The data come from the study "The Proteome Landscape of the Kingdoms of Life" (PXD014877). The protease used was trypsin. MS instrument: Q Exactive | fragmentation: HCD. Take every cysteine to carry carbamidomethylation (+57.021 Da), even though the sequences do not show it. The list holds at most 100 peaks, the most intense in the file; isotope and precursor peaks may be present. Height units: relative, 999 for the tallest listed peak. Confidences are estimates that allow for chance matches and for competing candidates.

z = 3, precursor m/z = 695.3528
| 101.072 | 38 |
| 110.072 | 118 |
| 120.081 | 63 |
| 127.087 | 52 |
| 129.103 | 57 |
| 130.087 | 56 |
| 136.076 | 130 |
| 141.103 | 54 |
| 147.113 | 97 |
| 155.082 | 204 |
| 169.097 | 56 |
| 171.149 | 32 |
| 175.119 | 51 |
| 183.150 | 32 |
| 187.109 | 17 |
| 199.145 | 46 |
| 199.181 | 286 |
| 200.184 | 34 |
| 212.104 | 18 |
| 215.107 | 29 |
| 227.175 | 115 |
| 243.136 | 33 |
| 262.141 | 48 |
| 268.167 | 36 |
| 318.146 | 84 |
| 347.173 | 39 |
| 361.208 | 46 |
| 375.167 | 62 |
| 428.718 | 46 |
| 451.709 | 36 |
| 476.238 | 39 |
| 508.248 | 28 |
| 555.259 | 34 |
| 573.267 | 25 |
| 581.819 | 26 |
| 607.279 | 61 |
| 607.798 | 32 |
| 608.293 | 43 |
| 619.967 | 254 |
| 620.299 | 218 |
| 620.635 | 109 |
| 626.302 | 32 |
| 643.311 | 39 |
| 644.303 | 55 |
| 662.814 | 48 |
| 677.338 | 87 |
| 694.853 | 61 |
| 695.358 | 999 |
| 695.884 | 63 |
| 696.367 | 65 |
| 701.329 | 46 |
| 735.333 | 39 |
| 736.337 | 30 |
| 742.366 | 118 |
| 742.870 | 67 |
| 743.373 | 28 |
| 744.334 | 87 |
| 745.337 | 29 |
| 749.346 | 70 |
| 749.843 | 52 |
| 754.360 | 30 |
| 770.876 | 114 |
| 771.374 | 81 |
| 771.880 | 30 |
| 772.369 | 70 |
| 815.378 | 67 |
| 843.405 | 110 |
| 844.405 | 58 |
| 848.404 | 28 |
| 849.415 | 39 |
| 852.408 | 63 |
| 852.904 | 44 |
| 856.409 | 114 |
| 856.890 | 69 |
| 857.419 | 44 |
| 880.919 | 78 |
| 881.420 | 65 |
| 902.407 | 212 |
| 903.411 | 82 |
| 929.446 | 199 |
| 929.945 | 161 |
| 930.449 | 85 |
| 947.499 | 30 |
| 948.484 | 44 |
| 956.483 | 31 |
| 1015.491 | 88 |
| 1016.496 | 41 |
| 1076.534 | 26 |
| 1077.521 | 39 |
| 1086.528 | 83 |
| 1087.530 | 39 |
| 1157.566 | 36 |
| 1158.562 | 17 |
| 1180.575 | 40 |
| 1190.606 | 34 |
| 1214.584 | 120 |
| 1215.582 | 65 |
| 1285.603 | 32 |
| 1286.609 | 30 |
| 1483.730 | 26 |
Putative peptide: IIPGYGPTAGAAISAHMDVDK, 0.99
Mods: none
Calculated mass: 2083.0408 Da
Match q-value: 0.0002
Protein's organism: Gallus gallus
Neutral mass: 2083.037 Da
Specificity: one end was not made by the enzyme
Residues the ladder does not order: P7-T8
Assigned peaks:
- 110.072: immonium H
- 127.087: internal PG-CO
- 129.103: y1-H2O
- 130.087: y1-NH3
- 136.076: immonium Y
- 147.113: y1
- 155.082: internal PG
- 199.181: a2
- 200.184: a2 iso1
- 227.175: b2
- 262.141: y2
- 268.167: internal IPG
- 318.146: internal PGY
- 361.208: y3
- 375.167: internal PGYG
- 451.709: y8++
- 476.238: y4
- 508.248: y9++
- 573.267: internal PGYGPT
- 607.279: y5
- 607.798: y12++
- 619.967: y19+++
- 620.299: y19+++ iso1
- 620.635: y19+++ iso2
- 643.311: y13++
- 695.358: p+++
- 742.366: y15++
- 742.870: y15++ iso1
- 743.373: y15++ iso2
- 744.334: y6
- 745.337: y6 iso1
- 770.876: y16++
- 771.374: y16++ iso1
- 771.880: y16++ iso2
- 815.378: y7
- 843.405: y17-H2O++
- 852.408: y17++
- 852.904: y17++ iso1
- 880.919: y18++
- 881.420: y18++ iso1
- 902.407: y8
- 903.411: y8 iso1
- 929.446: y19++
- 929.945: y19++ iso1
- 930.449: y19++ iso2
- 1015.491: y9
- 1016.496: y9 iso1
- 1086.528: y10
- 1087.530: y10 iso1
- 1157.566: y11
- 1158.562: y11 iso1
- 1214.584: y12
- 1215.582: y12 iso1
- 1483.730: y15